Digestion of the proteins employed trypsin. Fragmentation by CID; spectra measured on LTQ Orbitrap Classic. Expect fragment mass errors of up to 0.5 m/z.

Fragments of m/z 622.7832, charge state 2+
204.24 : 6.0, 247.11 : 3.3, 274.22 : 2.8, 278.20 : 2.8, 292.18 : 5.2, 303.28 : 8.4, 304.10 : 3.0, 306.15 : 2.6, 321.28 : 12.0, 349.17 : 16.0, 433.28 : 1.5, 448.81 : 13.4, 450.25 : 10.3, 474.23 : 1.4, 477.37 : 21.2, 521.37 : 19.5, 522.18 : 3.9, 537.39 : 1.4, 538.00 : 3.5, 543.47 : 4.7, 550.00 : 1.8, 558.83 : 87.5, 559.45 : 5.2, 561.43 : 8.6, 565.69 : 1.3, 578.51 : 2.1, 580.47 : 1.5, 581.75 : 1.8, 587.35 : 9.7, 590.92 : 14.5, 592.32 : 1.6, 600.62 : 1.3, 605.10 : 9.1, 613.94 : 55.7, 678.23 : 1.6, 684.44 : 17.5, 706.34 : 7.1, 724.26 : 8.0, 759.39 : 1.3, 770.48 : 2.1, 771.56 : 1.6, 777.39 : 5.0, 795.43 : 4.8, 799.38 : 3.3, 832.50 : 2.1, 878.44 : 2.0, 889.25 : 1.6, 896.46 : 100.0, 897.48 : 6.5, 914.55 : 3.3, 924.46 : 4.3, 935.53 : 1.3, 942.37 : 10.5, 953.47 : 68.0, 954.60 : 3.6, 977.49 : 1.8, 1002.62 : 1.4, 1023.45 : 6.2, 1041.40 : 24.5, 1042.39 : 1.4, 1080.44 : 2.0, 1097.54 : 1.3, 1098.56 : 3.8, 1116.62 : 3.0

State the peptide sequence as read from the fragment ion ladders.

Precursor m/z = 622.7832, charge = 2+, neutral mass = 1243.552 Da.

The y-ion series, read from the C-terminus, with a start of 19.018 (water plus a proton):
y2 204.24: +185.22 = perhaps A + N, or G + K/Q (order unknown)
y3 303.28: +99.04 = V
y4 450.25: +146.97 = possibly F, or M(+15.99)
y5 521.37: +71.12 = A
y6 684.44: +163.07 = Y
y7 799.38: +114.94 = D
y8 896.46: +97.08 = P
y9 953.47: +57.01 = G
y10 1116.62: +163.15 = Y
MH+ minus the last y ion: 127.94 = perhaps K/Q, or A + G (order unknown)

b-ion series, N-terminus onward, starting at 1.007 (a proton):
b? 292.18: +291.17 = perhaps K/Q + Y (order unknown)
b? 349.17: +56.99 = G
b? 561.43: +212.26 = perhaps D + P, or L/I + V (order unknown)
b? 724.26: +162.83 = Y
b? 795.43: +71.17 = A
b? 942.37: +146.94 = possibly F, or M(+15.99)
b? 1041.40: +99.03 = V
What remains between the final b ion and the whole peptide (MH+, less water)? 185.15 = perhaps A + N, or G + K/Q (order unknown)

Combined: [127.94]YGPDYA[146.94]V[185.22]. These steps give only the mass of each gap.

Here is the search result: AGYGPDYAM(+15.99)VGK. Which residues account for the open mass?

The gap of 127.94 is AG, calculated 128.059.
The gap of 146.94 is M(+15.99), calculated 147.035.
The gap of 185.22 is GK, calculated 185.116.
Calculated mass 1243.554 Da; observed 1243.552 Da.

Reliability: high, 99%
Assigned peaks:
y2	204.24
y3	303.28
y4	450.25
y5	521.37
y6	684.44
y7	799.38
y8	896.46
y8++	448.81
y9	953.47
y9++	477.37
y10	1116.62
y10++	558.83
y11++	587.35
b3	292.18
b4	349.17
b6	561.43
b7	724.26
b8	795.43
b9	942.37
b10	1041.40
b3-H2O	274.22
b7-H2O	706.34
b8-H2O	777.39
b9-H2O	924.46
b10-H2O	1023.45
b11-H2O	1080.44
a4	321.28
p-H2O++	613.94
y5 13C	522.18
y8 13C	897.48
y9 13C	954.60
b10 13C	1042.39